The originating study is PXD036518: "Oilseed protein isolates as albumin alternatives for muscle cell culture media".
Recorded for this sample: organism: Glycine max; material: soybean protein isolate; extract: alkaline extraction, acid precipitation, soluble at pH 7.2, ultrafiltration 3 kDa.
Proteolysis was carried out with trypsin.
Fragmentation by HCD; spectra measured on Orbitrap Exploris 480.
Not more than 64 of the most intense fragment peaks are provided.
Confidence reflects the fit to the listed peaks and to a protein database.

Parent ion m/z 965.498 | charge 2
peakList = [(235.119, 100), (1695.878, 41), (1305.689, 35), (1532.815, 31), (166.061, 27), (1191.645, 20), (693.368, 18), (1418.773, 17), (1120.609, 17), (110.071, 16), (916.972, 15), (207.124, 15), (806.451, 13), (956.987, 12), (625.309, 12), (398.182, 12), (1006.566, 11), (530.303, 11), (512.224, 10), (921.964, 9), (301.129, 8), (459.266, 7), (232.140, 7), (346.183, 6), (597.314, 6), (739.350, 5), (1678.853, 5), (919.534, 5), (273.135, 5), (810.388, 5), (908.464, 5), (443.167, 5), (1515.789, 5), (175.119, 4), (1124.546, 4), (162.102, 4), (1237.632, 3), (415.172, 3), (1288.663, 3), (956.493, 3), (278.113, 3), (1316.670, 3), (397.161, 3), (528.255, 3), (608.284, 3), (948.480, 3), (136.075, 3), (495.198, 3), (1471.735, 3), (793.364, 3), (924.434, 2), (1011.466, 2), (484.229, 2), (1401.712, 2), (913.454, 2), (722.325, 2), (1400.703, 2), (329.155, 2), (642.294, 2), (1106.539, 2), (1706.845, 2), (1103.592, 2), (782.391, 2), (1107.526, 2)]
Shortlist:
1. PHYNLNANSIIYALNGR (0.99)
PTMs: none; Chemical formula: C86H132N26O25; Calculated mass: 1928.9857 Da; Intensity explained: 90%; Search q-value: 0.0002; Precursor neutral mass: 1928.981 Da; Peptide ends: one end was not made by the enzyme; Order not fixed by the main ion series: none
Annotation:
m/z 175.12: y1
m/z 232.14: y2
m/z 346.18: y3
m/z 459.27: y4
m/z 530.30: y5
m/z 693.37: y6
m/z 806.45: y7
m/z 919.53: y8
m/z 1006.57: y9
m/z 1120.61: y10
m/z 1191.65: y11
m/z 1305.69: y12
m/z 1418.77: y13
m/z 1532.82: y14
m/z 1695.88: y15
m/z 916.97: y16++
m/z 235.12: b2
m/z 398.18: b3
m/z 512.22: b4
m/z 625.31: b5
m/z 739.35: b6
m/z 810.39: b7
m/z 924.43: b8
m/z 1011.47: b9
m/z 1124.55: b10
m/z 1237.63: b11
m/z 1400.70: b12
m/z 1471.74: b13
m/z 329.16: y3-NH3
m/z 1103.59: y10-NH3
m/z 1288.66: y12-NH3
m/z 1515.79: y14-NH3
m/z 1678.85: y15-NH3
m/z 908.46: y16-NH3++
m/z 495.20: b4-NH3
m/z 608.28: b5-NH3
m/z 722.33: b6-NH3
m/z 793.36: b7-NH3
m/z 1106.54: b10-H2O
m/z 1107.53: b10-NH3
m/z 207.12: a2
m/z 484.23: a4
m/z 597.31: a5
m/z 782.39: a7
m/z 956.49: prec-H2O++
m/z 956.99: prec-NH3++
m/z 273.14: int. HY-CO
m/z 278.11: int. YN
m/z 301.13: int. HY
m/z 415.17: int. HYN
m/z 528.26: int. HYNL
m/z 110.07: imm(H)
m/z 136.08: imm(Y)
m/z 1401.71: b12 13C